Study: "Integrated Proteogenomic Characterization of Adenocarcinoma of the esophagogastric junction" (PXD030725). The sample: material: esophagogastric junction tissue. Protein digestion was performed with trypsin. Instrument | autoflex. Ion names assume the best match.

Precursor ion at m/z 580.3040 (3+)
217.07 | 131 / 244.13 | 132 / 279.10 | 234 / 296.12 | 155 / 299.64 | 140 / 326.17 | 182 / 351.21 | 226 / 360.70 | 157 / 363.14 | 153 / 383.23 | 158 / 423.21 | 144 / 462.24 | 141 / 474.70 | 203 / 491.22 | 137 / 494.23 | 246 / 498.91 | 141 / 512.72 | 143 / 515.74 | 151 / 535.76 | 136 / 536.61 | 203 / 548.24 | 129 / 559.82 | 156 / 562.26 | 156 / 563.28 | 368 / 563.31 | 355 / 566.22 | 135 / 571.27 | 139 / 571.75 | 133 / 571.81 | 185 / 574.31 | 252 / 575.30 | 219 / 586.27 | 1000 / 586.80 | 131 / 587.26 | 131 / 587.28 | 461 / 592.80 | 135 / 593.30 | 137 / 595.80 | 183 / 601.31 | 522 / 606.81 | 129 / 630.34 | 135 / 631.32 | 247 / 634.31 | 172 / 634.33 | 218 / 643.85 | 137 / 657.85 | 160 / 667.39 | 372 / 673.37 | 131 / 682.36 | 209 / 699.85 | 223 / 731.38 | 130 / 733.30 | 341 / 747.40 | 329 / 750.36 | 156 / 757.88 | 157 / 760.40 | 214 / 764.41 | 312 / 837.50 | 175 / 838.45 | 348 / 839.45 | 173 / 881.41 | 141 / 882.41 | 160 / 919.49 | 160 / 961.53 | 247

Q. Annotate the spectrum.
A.
ion	m/z
b13(2+)	601.31
y12-NH3(2+)	587.28
y8	838.45
b8	764.41
precursor-H2O(3+)	574.31
y13(2+)	631.32
y14(2+)	699.85
y6	682.36
y12(2+)	595.80
b14(2+)	657.85
b13-NH3(2+) iso1	593.30
b13-NH3(2+)	592.80
GVS internal	244.13
y12-H2O(2+)	586.80
b15(2+)	731.38

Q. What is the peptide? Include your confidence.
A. IINHAAGSHGVSGIFMK, high

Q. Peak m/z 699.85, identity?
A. The signal at m/z 699.85 corresponds to y14(2+), namely the last 14 residues (HAAGSHGVSGIFMK), charge 2+.

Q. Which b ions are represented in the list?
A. b8, b13, b14 and b15.